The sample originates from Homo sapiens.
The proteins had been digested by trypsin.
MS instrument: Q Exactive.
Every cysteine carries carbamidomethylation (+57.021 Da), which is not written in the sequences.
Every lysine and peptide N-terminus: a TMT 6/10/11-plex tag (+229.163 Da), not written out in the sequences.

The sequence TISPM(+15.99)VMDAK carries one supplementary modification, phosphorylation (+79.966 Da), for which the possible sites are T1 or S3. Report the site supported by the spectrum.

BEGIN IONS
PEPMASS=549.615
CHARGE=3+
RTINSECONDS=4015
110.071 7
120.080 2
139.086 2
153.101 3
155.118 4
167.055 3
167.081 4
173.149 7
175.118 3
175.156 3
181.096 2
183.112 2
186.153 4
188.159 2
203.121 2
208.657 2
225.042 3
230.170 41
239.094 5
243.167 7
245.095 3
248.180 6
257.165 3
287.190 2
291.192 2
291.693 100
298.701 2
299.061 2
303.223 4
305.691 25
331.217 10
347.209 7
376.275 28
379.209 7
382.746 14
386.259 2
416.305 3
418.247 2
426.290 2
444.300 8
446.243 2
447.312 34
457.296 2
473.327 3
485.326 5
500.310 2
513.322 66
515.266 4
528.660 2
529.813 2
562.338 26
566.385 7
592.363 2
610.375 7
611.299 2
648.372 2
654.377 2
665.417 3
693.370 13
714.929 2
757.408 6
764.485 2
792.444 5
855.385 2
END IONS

The residue carrying it is S3: TIS(+79.97)PM(+15.99)VMDAK. Evidence: b1 at 331.217 and b2 at 444.300. Fits S3. Does not fit T1.

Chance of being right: 0.99
Assigned peaks: 230.17 (cleaved tag), 303.22 (a1), 331.22 (b1), 376.28 (y1), 416.31 (a2), 426.29 (b2-H2O), 444.30 (b2), 447.31 (y2), 513.32 (b3-H3PO4), 562.34 (y3), 610.38 (b4-H3PO4), 611.30 (b3), 757.41 (b5-H3PO4), 792.44 (y5), 855.39 (b5)